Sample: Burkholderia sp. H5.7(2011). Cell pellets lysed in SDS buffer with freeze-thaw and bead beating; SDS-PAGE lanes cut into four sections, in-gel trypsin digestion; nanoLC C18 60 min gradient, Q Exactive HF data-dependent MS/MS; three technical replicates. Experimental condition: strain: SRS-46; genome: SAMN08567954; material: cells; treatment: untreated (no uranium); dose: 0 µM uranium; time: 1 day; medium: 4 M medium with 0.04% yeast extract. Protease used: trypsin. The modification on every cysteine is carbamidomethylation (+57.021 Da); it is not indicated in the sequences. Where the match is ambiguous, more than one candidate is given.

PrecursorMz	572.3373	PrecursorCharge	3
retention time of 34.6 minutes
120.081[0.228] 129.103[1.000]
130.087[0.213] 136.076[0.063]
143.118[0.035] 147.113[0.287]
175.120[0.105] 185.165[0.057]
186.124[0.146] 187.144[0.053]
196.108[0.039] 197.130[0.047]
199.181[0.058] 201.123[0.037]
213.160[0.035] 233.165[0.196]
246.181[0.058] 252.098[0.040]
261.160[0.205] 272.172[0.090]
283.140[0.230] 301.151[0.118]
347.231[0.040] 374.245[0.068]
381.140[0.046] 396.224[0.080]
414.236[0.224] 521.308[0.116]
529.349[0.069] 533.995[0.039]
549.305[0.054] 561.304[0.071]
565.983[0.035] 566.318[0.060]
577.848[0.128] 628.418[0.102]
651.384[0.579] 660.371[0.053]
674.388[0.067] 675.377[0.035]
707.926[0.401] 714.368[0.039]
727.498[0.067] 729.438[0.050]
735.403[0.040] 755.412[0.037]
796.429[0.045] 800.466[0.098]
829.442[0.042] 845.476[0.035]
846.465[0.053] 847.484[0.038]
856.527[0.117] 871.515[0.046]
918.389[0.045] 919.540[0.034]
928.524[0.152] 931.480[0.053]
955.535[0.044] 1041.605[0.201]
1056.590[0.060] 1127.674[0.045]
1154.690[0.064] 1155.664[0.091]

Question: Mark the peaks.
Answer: 147.113: y1, 246.181: y2, 347.231: y3, 800.466: y7, 928.524: y8, 1041.605: y9, 521.308: y9^2, 1154.690: y10, 577.848: y10^2, 651.384: y11^2, 707.926: y12^2, 533.995: y14^3, 301.151: b3, 414.236: b4, 561.304: b5, 674.388: b6, 129.103: y1-H2O, 130.087: y1-NH3, 283.140: b3-H2O, 396.224: b4-H2O, 186.124: internal-GK, 201.123: internal-TV, 233.165: internal-IF-CO, 261.160: internal-IF, 374.245: internal-IFI, 120.081: F immonium

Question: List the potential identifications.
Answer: DGKIFILQARPETVK [firm]